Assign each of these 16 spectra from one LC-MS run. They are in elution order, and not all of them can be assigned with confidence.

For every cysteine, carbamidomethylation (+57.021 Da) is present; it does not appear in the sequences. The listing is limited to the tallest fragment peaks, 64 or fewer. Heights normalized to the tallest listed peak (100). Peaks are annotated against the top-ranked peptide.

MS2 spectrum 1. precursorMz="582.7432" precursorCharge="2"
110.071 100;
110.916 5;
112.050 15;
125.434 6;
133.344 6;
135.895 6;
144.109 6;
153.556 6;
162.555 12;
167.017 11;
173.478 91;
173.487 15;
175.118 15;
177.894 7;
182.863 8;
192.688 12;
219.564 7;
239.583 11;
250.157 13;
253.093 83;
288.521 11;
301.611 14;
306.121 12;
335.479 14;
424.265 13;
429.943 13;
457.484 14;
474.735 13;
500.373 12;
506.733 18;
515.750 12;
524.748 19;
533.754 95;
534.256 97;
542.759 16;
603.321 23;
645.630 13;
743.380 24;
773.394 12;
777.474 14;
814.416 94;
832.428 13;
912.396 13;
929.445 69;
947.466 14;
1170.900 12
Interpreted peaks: 175.118 = y1 +R | 603.321 = y6 | 912.396 = y9 +AGT[Phospho] | 253.093 = b2 +HD | 743.380 = y8-H3PO4 | 814.416 = y9-H3PO4 | 929.445 = y10-H3PO4 | 306.121 = b3-H2O | 533.754 = p-H3PO4^2+ | 110.071 = immonium H | 534.256 = p-H3PO4^2+ isotope
ID: HDAGT[Phospho]AQATGR, probability 0.95

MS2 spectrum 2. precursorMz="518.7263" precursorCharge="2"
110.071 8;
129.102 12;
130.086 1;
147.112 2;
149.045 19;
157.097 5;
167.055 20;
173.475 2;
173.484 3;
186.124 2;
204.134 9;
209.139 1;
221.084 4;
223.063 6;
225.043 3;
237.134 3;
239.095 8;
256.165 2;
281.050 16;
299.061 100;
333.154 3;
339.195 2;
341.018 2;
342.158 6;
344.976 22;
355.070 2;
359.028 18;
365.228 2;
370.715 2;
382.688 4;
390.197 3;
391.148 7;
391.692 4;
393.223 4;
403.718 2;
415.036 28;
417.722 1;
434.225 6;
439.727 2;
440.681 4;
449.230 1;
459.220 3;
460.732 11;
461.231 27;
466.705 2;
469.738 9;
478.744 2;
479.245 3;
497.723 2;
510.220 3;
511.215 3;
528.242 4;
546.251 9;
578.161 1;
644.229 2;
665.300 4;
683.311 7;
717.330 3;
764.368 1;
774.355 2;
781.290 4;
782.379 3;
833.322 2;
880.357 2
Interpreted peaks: 147.112 = y1 +K | 204.134 = y2 +G | 390.197 = y4 +GE | 644.229 = y6 +SS[Phospho] | 781.290 = y7 +H | 391.148 = y7^2+ | 880.357 = y8 +V | 440.681 = y8^2+ | 157.097 = b2 +GV | 256.165 = b3 +V | 393.223 = b4 +H | 833.322 = b8 | 130.086 = y1-NH3 | 186.124 = y2-H2O | 459.220 = y5-H3PO4 | 546.251 = y6-H3PO4 | 683.311 = y7-H3PO4 | 342.158 = y7-H3PO4^2+ | 782.379 = y8-H3PO4 | 391.692 = y8-H3PO4^2+ | 129.102 = a2 | 365.228 = a4 | 469.738 = p-H3PO4^2+ | 110.071 = immonium H
ID: GVVHSS[Phospho]GEGK, probability 0.60; alternatively GVVHS[Phospho]SGEGK, probability 0.40

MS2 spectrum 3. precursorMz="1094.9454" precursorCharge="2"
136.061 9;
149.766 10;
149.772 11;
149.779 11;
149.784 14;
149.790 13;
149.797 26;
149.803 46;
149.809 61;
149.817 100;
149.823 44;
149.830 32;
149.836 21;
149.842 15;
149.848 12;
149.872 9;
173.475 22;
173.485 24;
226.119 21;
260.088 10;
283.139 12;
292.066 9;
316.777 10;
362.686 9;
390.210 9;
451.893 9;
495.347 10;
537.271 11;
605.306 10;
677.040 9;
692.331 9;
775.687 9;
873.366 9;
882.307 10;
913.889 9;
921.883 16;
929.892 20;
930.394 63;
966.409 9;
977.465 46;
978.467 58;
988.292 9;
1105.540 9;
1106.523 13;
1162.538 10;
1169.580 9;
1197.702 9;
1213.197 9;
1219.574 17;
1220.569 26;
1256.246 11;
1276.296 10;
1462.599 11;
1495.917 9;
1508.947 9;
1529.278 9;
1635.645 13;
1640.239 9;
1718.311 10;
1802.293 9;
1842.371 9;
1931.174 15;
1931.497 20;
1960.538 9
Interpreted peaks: 390.210 = y3 +TNR | 605.306 = y5 +TN | 692.331 = y6 +S | 977.465 = y9 +PST | 1105.540 = y11 +GA | 1162.538 = y12 +G | 1219.574 = y13 +G | 1462.599 = y14 +Y[Phospho] | 929.892 = y19^2+ | 260.088 = b3 +GSD
ID: GSDAPQGGGY[Phospho]GGGAPSTSTNTNR, probability 0.90

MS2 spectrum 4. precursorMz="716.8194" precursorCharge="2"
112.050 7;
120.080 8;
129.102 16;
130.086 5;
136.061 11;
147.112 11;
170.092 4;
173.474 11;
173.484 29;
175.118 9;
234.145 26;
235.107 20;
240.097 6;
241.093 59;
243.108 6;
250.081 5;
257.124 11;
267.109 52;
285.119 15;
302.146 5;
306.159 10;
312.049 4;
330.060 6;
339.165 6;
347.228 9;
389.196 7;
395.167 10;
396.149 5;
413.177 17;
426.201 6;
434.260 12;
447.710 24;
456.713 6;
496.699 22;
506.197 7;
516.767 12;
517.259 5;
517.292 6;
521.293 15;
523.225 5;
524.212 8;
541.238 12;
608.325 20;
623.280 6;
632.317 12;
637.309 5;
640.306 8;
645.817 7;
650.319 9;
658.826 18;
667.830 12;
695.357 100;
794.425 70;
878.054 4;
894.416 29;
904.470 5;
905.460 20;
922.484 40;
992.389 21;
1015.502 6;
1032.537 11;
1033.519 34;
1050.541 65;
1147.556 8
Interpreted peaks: 147.112 = y1 +K | 234.145 = y2 +S | 347.228 = y3 +L | 434.260 = y4 +S | 521.293 = y5 +S | 608.325 = y6 +S | 695.357 = y7 +S | 794.425 = y8 +V | 922.484 = y9 +Q | 1050.541 = y10 +Q | 129.102 = y1-H2O | 130.086 = y1-NH3 | 904.470 = y9-H2O | 905.460 = y9-NH3 | 1032.537 = y10-H2O | 1033.519 = y10-NH3 | 516.767 = y10-H2O^2+ | 517.259 = y10-NH3^2+ | 1147.556 = y11-NH3 | 285.119 = b3-H3PO4 | 413.177 = b4-H3PO4 | 541.238 = b5-H3PO4 | 640.306 = b6-H3PO4 | 667.830 = p-H3PO4^2+ | 243.108 = int. NQ | 257.124 = int. QQ
ID: S[Phospho]TNQQVSSSSLSK, probability 0.55; alternatively ST[Phospho]NQQVSSSSLSK, probability 0.45

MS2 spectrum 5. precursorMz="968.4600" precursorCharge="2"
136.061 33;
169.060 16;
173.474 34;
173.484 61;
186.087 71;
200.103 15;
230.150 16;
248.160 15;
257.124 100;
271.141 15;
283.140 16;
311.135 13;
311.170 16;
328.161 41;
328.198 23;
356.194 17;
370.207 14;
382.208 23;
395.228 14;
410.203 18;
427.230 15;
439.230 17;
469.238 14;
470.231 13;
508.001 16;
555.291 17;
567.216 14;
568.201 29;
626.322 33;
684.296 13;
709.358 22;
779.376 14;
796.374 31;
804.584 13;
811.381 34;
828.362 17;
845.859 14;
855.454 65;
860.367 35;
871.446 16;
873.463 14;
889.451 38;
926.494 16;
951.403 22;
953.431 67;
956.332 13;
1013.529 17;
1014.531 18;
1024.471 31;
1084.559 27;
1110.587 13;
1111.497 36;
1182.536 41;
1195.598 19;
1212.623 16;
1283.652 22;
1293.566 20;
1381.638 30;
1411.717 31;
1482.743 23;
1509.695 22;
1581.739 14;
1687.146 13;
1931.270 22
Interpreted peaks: 684.296 = y5 | 953.431 = y8 +PTA | 1024.471 = y9 +A | 1111.497 = y10 +S | 1182.536 = y11 +A | 1381.638 = y13 +AQ | 1509.695 = y15 +GA | 186.087 = b2 +GQ | 257.124 = b3 +A | 356.194 = b4 +V | 427.230 = b5 +A | 555.291 = b7 +GA | 626.322 = b8 +A | 230.150 = y2-H3PO4 | 567.216 = y4-H2O | 568.201 = y4-NH3 | 855.454 = y8-H3PO4 | 926.494 = y9-H3PO4 | 1013.529 = y10-H3PO4 | 1084.559 = y11-H3PO4 | 1212.623 = y12-H3PO4 | 1293.566 = y12-NH3 | 1283.652 = y13-H3PO4 | 1411.717 = y15-H3PO4 | 1482.743 = y16-H3PO4 | 169.060 = b2-NH3 | 410.203 = b5-NH3 | 328.198 = a4 | 200.103 = int. QA | 271.141 = int. AAQ | 328.161 = int. GAAQ | 370.207 = int. QAVA | 1014.531 = y10-H3PO4 isotope
ID: GQAVAGAAQASAPTAVQET[Phospho]K, probability 0.99

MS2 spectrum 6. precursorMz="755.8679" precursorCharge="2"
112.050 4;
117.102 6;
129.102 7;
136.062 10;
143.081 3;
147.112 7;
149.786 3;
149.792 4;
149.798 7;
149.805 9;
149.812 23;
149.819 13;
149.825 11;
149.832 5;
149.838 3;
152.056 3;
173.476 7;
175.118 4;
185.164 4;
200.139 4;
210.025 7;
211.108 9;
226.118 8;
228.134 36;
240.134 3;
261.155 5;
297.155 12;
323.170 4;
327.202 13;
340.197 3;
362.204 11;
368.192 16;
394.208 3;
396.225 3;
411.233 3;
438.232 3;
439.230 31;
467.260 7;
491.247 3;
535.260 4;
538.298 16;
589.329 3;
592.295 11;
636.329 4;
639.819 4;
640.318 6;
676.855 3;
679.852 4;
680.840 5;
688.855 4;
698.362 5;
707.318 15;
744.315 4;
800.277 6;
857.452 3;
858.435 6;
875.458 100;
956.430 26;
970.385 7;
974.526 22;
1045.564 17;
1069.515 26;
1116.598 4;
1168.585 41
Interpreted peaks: 175.118 = y1 +R | 636.329 = y6 | 875.458 = y9 +PAA | 438.232 = y9^2+ | 974.526 = y10 +V | 1045.564 = y11 +A | 1116.598 = y12 +A | 143.081 = b2 +AA | 857.452 = y9-H2O | 858.435 = y9-NH3 | 297.155 = b4-H3PO4 | 368.192 = b5-H3PO4 | 439.230 = b6-H3PO4 | 538.298 = b7-H3PO4 | 240.134 = int. PAA
ID: AAAT[Phospho]AAVPAAATTTSR, probability 0.90

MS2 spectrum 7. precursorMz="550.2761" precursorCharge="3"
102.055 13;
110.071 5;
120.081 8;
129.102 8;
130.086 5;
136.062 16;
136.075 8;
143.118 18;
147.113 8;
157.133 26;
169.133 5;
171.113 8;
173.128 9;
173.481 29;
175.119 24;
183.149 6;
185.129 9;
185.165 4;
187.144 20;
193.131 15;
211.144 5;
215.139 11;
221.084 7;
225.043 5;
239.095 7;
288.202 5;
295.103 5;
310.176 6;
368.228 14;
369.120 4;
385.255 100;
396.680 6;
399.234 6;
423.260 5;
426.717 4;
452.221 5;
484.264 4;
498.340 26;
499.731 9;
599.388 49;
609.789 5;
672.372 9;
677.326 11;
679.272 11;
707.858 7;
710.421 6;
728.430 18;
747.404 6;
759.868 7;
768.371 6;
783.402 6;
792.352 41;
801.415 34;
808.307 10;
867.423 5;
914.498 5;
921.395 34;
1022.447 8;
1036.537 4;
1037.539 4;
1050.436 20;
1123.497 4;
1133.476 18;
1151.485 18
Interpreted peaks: 175.119 = y1 +R | 288.202 = y2 +L | 385.255 = y3 +P | 193.131 = y3^2+ | 498.340 = y4 +I | 599.388 = y5 +T | 728.430 = y6 +E | 768.371 = y12^2+ | 399.234 = b3 +IER | 677.326 = b5 +YD | 792.352 = b6 +D | 396.680 = b6^2+ | 921.395 = b7 +E | 1050.436 = b8 +E | 1151.485 = b9 +T | 368.228 = y3-NH3 | 710.421 = y6-H2O | 1133.476 = b9-H2O | 215.139 = a2 | 1022.447 = a8 | 1123.497 = a9 | 183.149 = int. IP-CO | 211.144 = int. IP | 102.055 = immonium E | 136.075 = immonium Y
ID: IERYDDEETIPLR, probability 0.99

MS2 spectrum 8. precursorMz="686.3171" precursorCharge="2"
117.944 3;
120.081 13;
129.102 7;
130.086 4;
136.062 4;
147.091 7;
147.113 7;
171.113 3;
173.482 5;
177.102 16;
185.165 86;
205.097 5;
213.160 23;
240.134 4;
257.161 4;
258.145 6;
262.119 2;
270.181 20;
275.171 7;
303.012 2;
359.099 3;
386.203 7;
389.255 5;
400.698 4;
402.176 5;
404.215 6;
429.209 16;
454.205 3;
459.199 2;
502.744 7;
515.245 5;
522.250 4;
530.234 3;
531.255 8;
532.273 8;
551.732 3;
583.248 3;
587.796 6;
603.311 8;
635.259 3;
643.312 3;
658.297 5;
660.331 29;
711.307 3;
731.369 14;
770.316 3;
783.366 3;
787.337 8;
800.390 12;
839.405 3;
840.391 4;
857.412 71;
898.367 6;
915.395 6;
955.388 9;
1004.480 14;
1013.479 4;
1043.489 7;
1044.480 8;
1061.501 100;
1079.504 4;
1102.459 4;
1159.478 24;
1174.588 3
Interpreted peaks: 147.113 = y1 +K | 275.171 = y2 +Q | 404.215 = y3 +E | 532.273 = y4 +Q | 603.311 = y5 +A | 660.331 = y6 +G | 731.369 = y7 +A | 898.367 = y8 +S[Phospho] | 955.388 = y9 +G | 1102.459 = y10 +F | 551.732 = y10^2+ | 1159.478 = y11 +G | 213.160 = b2 +VI | 270.181 = b3 +G | 129.102 = y1-H2O | 130.086 = y1-NH3 | 257.161 = y2-H2O | 258.145 = y2-NH3 | 386.203 = y3-H2O | 515.245 = y4-NH3 | 800.390 = y8-H3PO4 | 400.698 = y8-H3PO4^2+ | 857.412 = y9-H3PO4 | 429.209 = y9-H3PO4^2+ | 1004.480 = y10-H3PO4 | 502.744 = y10-H3PO4^2+ | 1061.501 = y11-H3PO4 | 531.255 = y11-H3PO4^2+ | 1174.588 = y12-H3PO4 | 587.796 = y12-H3PO4^2+ | 185.165 = a2 | 171.113 = int. IG | 177.102 = int. GF-CO | 205.097 = int. GF | 262.119 = int. GFG | 120.081 = immonium F
ID: VIGFGS[Phospho]AGAQEQK, probability 0.99

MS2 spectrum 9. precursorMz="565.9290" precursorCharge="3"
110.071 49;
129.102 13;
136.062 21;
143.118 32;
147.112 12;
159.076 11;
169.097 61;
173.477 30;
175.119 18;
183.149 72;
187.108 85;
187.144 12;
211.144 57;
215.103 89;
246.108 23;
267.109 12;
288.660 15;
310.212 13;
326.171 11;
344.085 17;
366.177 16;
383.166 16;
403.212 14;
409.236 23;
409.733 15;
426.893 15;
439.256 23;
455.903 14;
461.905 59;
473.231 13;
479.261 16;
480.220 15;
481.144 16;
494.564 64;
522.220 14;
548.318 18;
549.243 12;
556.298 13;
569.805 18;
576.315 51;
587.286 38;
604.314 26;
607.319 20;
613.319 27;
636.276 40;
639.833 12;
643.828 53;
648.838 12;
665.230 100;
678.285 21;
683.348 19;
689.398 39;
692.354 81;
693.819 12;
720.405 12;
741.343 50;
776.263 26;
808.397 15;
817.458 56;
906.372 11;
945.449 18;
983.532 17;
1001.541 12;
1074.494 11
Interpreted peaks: 344.085 = y3 +SAS[Phospho] | 481.144 = y4 +H | 665.230 = y6 +PS | 906.372 = y8 +LQ | 522.220 = y9^2+ +H | 636.276 = y11^2+ +VE | 741.343 = y13^2+ +PL | 494.564 = y13^3+ | 215.103 = b2 +VD | 159.076 = y2-H3PO4 | 246.108 = y3-H3PO4 | 383.166 = y4-H3PO4 | 776.263 = y7-NH3 | 808.397 = y8-H3PO4 | 945.449 = y9-H3PO4 | 473.231 = y9-H3PO4^2+ | 1074.494 = y10-H3PO4 | 587.286 = y11-H3PO4^2+ | 643.828 = y12-H3PO4^2+ | 692.354 = y13-H3PO4^2+ | 556.298 = b10-NH3^2+ | 187.108 = a2 | 183.149 = int. PL-CO | 211.144 = int. PL | 267.109 = int. EH | 310.212 = int. PLV | 326.171 = int. DPL | 366.177 = int. VEH | 439.256 = int. PLVE | 479.261 = int. LVEH | 480.220 = int. PSHSA | 576.315 = int. PLVEH | 689.398 = int. PLVEHL | 110.071 = immonium H
ID: VDPLVEHLQPSHSAS[Phospho], probability 0.75; alternatively VDPLVEHLQPSHS[Phospho]AS, probability 0.20

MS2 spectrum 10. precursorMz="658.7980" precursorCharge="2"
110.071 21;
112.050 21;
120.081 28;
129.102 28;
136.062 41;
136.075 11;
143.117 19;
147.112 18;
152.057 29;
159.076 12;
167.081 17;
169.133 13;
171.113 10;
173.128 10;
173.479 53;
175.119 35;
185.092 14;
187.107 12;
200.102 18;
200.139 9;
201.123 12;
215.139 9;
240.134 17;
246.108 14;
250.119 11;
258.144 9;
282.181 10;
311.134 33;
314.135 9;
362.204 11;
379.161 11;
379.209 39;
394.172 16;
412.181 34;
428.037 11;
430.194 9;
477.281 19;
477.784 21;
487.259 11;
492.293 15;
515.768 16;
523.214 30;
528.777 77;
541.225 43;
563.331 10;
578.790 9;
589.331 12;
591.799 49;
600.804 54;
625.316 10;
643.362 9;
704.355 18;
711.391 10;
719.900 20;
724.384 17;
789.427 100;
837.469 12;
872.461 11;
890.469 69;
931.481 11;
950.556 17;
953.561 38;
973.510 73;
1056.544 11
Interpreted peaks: 175.119 = y1 +R | 379.209 = y3 +GF | 492.293 = y4 +I | 563.331 = y5 +A | 789.427 = y7 +EP | 890.469 = y8 +T | 246.108 = b3 +SGT | 643.362 = y6-NH3 | 872.461 = y8-H2O | 973.510 = y9-H3PO4 | 487.259 = y9-H3PO4^2+ | 430.194 = b5-H3PO4 | 282.181 = int. PAI | 120.081 = immonium F
ID: SGTT[Phospho]TEPAIGFR, probability 0.90; alternatively SGTTT[Phospho]EPAIGFR, probability 0.05

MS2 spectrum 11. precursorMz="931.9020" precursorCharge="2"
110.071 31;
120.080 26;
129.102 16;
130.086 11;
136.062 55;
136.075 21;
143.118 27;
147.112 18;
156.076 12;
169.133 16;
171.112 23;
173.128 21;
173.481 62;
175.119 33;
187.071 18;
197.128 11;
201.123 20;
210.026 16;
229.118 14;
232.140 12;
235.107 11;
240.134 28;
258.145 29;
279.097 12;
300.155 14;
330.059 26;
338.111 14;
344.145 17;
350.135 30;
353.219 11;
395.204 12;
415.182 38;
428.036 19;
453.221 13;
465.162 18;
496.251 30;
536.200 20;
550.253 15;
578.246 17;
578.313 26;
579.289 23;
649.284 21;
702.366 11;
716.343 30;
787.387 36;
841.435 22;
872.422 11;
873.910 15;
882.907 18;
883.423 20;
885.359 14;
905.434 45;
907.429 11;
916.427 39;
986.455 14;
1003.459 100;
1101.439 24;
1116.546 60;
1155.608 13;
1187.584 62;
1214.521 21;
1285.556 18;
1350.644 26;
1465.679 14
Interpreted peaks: 175.119 = y1 +R | 232.140 = y2 +G | 395.204 = y3 +Y | 496.251 = y4 +T | 885.359 = y7 +AHT[Phospho] | 1101.439 = y9 +SE | 1214.521 = y10 +L | 1285.556 = y11 +A | 187.071 = b2 +AD | 300.155 = b3 +I | 415.182 = b4 +D | 578.246 = b5 +Y | 649.284 = b6 +A | 579.289 = y5-H3PO4 | 716.343 = y6-H3PO4 | 787.387 = y7-H3PO4 | 916.427 = y8-H3PO4 | 1003.459 = y9-H3PO4 | 1116.546 = y10-H3PO4 | 1187.584 = y11-H3PO4 | 1350.644 = y12-H3PO4 | 1465.679 = y13-H3PO4 | 550.253 = a5 | 882.907 = p-H3PO4^2+ | 173.128 = int. LS-CO | 201.123 = int. LS | 229.118 = int. DI | 235.107 = int. YA | 279.097 = int. DY | 344.145 = int. DID | 350.135 = int. DYA | 110.071 = immonium H | 136.075 = immonium Y
ID: ADIDYALSEAHT[Phospho]TYGR, probability 0.95

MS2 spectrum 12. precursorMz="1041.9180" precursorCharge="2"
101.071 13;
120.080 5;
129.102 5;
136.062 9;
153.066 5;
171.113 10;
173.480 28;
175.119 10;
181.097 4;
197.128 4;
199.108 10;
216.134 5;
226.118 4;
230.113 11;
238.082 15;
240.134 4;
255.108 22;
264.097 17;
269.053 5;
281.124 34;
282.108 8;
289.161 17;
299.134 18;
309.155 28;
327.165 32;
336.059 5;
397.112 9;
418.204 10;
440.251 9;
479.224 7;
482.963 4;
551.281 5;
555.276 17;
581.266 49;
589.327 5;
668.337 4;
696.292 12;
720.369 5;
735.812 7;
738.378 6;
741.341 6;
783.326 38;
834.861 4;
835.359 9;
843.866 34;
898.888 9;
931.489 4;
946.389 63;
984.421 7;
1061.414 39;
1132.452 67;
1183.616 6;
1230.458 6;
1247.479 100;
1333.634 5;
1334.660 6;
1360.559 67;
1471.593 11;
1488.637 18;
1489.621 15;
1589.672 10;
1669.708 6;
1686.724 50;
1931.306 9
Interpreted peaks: 175.119 = y1 +R | 289.161 = y2 +N | 418.204 = y3 +E | 581.266 = y4 +Y | 696.292 = y5 +D | 783.326 = y6 +S | 946.389 = y7 +Y | 1061.414 = y8 +D | 1132.452 = y9 +A | 1247.479 = y10 +D | 1360.559 = y11 +L | 1589.672 = y13 +TQ | 1686.724 = y14 +P | 843.866 = y14^2+ | 269.053 = b2 +S[Phospho]T | 397.112 = b3 +Q | 1230.458 = y10-NH3 | 1471.593 = y12-NH3 | 735.812 = y12-H2O^2+ | 1669.708 = y14-NH3 | 834.861 = y14-H2O^2+ | 835.359 = y14-NH3^2+ | 898.888 = y15-H2O^2+ | 299.134 = b3-H3PO4 | 738.378 = b7-H3PO4 | 171.113 = int. PT-CO | 181.097 = int. PT-H2O | 199.108 = int. PT | 226.118 = int. QP | 230.113 = int. TQ | 309.155 = int. TQP-H2O | 327.165 = int. TQP | 440.251 = int. PTQL | 555.276 = int. PTQLD | 101.071 = immonium Q
ID: S[Phospho]TQPTQLDADYSDYENR, probability 0.50; alternatively ST[Phospho]QPTQLDADYSDYENR, probability 0.50

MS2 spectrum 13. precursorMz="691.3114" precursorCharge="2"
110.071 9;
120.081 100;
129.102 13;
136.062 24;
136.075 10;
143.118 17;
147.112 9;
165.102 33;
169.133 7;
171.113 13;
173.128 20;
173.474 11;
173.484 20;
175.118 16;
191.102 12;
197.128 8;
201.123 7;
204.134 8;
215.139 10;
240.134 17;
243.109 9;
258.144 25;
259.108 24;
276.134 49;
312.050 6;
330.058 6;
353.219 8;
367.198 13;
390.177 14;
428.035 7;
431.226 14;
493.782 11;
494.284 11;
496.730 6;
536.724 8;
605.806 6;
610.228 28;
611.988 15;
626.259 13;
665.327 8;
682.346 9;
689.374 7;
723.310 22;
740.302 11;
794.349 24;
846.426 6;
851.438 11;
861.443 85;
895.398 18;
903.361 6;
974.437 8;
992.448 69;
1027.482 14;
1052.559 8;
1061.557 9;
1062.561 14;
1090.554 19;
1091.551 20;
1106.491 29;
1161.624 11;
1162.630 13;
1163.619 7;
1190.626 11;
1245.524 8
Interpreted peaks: 147.112 = y1 +K | 204.134 = y2 +G | 367.198 = y3 +Y | 610.228 = y4 +Y[Phospho] | 723.310 = y5 +L | 794.349 = y6 +A | 895.398 = y7 +T | 992.448 = y8 +P | 496.730 = y8^2+ | 1106.491 = y9 +N | 276.134 = b2 +FQ | 390.177 = b3 +N | 129.102 = y1-H2O | 974.437 = y8-H2O | 259.108 = b2-NH3 | 626.259 = int. PTALY[Phospho] | 120.081 = immonium F | 136.075 = immonium Y
ID: FQNPTALY[Phospho]YGK, probability 0.95

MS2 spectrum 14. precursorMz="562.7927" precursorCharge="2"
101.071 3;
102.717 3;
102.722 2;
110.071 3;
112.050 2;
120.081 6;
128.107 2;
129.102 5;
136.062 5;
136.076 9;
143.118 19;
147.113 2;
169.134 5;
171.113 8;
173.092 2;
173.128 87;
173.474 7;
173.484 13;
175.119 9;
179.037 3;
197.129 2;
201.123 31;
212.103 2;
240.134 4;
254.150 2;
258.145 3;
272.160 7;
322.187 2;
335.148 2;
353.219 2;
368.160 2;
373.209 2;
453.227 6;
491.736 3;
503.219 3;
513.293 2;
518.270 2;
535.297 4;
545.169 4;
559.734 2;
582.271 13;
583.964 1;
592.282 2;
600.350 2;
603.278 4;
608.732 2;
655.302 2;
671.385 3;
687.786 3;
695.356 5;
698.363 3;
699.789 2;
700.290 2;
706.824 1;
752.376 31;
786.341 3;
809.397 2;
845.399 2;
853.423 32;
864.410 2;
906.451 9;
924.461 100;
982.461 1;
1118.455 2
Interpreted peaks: 175.119 = y1 +R | 322.187 = y2 +F | 453.227 = y3 +M | 582.271 = y4 +E | 695.356 = y5 +I | 752.376 = y6 +G | 853.423 = y7 +T | 924.461 = y8 +A | 201.123 = b2 +TV | 272.160 = b3 +A | 373.209 = b4 +T | 906.451 = y8-H2O | 254.150 = b3-H2O | 173.128 = a2 | 143.118 = int. VA-CO | 171.113 = int. VA | 173.092 = int. AT | 120.081 = immonium F
ID: TVATGIEMFR, probability 0.99

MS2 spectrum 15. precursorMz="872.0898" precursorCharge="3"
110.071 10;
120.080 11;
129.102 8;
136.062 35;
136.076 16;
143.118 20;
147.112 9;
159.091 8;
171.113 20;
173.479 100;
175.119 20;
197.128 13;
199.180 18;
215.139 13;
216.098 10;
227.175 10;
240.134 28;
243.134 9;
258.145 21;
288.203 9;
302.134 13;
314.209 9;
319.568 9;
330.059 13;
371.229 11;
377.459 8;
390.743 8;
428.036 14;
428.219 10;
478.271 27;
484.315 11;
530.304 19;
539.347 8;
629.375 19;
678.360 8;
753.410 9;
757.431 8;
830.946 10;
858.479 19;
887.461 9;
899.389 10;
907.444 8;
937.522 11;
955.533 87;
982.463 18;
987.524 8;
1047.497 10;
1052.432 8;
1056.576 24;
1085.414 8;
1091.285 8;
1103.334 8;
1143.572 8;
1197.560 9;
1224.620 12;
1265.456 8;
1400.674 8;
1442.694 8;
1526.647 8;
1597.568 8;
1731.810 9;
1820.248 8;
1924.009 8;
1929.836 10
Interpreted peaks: 175.119 = y1 +R | 288.203 = y2 +L | 530.304 = y4 +NQ | 629.375 = y5 +V | 757.431 = y6 +Q | 955.533 = y8 +PT | 478.271 = y8^2+ | 1056.576 = y9 +T | 227.175 = b2 +LL | 314.209 = b3 +S | 371.229 = b4 +G | 484.315 = b5 +L | 858.479 = b8 +LNM[Oxidation] | 987.524 = b9 +E | 937.522 = y8-H2O | 678.360 = y12-H2O^2+ | 1143.572 = b11-H3PO4 | 199.180 = a2 | 240.134 = int. LSG-H2O | 258.145 = int. LSG | 136.076 = immonium Y
ID: LLSGLLNM[Oxidation]ESS[Phospho]PGYTPTQVNQLR, probability 0.65; alternatively LLSGLLNM[Oxidation]ES[Phospho]SPGYTPTQVNQLR, probability 0.20; alternatively LLSGLLNM[Oxidation]ESSPGY[Phospho]TPTQVNQLR, probability 0.10

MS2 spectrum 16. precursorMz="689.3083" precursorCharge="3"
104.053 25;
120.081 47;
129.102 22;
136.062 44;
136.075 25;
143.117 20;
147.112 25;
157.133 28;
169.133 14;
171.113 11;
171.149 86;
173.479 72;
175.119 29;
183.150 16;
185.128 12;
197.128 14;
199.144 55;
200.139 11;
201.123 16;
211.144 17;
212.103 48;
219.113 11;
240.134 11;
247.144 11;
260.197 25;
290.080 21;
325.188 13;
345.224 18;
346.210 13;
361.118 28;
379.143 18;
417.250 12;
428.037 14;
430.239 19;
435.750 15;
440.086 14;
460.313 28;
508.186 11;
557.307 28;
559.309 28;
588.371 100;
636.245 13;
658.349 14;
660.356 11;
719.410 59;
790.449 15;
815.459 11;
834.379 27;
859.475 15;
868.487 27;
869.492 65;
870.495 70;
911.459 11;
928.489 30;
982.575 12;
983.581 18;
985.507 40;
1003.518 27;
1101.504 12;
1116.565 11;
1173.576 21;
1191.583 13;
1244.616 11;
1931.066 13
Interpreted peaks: 147.112 = y1 +K | 260.197 = y2 +L | 460.313 = y4 +SI | 588.371 = y6 +GA | 719.410 = y7 +M | 790.449 = y8 +A | 1101.504 = y11 +GSS[Phospho] | 199.144 = b2 +VV | 346.210 = b3 +F | 417.250 = b4 +A | 834.379 = b8 | 129.102 = y1-H2O | 859.475 = y9-H3PO4 | 430.239 = y9-H3PO4^2+ | 1003.518 = y11-H3PO4 | 1191.583 = y13-H3PO4 | 171.149 = a2 | 361.118 = int. ACE | 379.143 = int. FAC | 508.186 = int. FACE | 104.053 = immonium M | 120.081 = immonium F
ID: VVFACEAGMGSS[Phospho]AMGASILK, probability 0.95; alternatively VVFACEAGMGS[Phospho]SAMGASILK, probability 0.05

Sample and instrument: Species sampled: Alicyclobacillus acidoterrestris. The sample: material: cells; medium: AAM medium. Digestion was done with trypsin. Instrument used: Q Exactive HF. Fragmentation used: HCD.